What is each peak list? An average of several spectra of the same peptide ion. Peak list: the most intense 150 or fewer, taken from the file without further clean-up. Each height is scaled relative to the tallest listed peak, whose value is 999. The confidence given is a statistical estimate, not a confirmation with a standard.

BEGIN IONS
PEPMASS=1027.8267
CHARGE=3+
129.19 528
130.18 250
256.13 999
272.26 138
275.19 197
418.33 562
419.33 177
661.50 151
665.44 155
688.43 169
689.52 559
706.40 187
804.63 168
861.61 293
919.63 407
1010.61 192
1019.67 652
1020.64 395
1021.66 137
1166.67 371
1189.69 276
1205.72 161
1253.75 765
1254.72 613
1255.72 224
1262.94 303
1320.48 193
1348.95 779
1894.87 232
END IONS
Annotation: 418.33 [y4] | 689.52 [y7] | 804.63 [y8] | 861.61 [y9] | 1019.67 [y11] | 1166.67 [y12] | 1253.75 [y13] | 706.40 [b7] | 129.19 [y1-18] | 256.13 [b3-18] | 688.43 [b7-18] | 419.33 [y4 iso1] | 1020.64 [y11 iso1] | 1254.72 [y13 iso1]
Shortlist:
* GSEIGDFLTMHPGVNC(cam)ISFTGGDTGIAISK 0.90
Molecular formula: C133H209N35O45S2 | Calculated mass: 3080.4583 Da | Intensity explained: 63% | Bonds covered: 8 of 29 | Protein: NADP-dependent glyceraldehyde-3-phosphate dehydrogenase (GPN1, Q43272) | Residues the ladder does not order: G1-F7, L8-I17, T20-G21, T24-I26, A27-K30

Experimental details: Species: Zea mays. Fragmentation | HCD. Expect fragment mass errors of up to 0.5 m/z.